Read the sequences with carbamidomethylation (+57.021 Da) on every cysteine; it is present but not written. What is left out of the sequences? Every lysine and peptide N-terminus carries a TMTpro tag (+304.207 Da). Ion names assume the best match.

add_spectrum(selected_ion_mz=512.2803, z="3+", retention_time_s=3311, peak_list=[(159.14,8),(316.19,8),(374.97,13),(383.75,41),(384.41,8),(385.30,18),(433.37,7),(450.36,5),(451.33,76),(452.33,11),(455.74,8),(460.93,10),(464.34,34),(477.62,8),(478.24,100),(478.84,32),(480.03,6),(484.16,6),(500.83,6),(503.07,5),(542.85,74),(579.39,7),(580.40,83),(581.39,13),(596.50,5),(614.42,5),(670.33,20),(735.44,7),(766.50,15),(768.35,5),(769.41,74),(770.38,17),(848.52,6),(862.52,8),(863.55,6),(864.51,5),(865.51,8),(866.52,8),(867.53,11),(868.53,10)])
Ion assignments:
m/z 451.33: y(1)
m/z 580.40: y(2)
m/z 766.50: y(3)
m/z 383.75: y(3)++
m/z 865.51: y(4)
m/z 670.33: b(3)
m/z 769.41: b(4)
m/z 385.30: b(4)++
m/z 478.24: b(5)++
m/z 848.52: y(4)-NH3
m/z 159.14: immonium W
m/z 581.39: y(2) iso1
m/z 770.38: b(4) iso1
Proposed peptide: M[Oxidation]SMVWEK, probability 0.95; MSM[Oxidation]VWEK, probability 0.05
Modified residues: oxidation on M1
Elemental formula: C56[13C]14H113N11[15N]4O18S2
Precursor error: +0.7 ppm
Share of listed intensity explained: 60%
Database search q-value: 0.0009
Protein's organism: Homo sapiens
Order taken from the database: M1-M3

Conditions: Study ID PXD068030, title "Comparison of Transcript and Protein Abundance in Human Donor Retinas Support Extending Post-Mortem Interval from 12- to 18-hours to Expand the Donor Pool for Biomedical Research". Sampled organism(s): Homo sapiens. Experimental condition: material: retina (macular punch inferior to fovea); mixed in multiplex: post-mortem interval 12 h and 18 h, 7 donors; fraction: high pH fraction 31% acetonitrile. Proteins were subjected to digestion with trypsin. The mass spectrometer used was Orbitrap Eclipse, with CID as the fragmentation method. The fragment scans are low resolution (about ±0.5 m/z).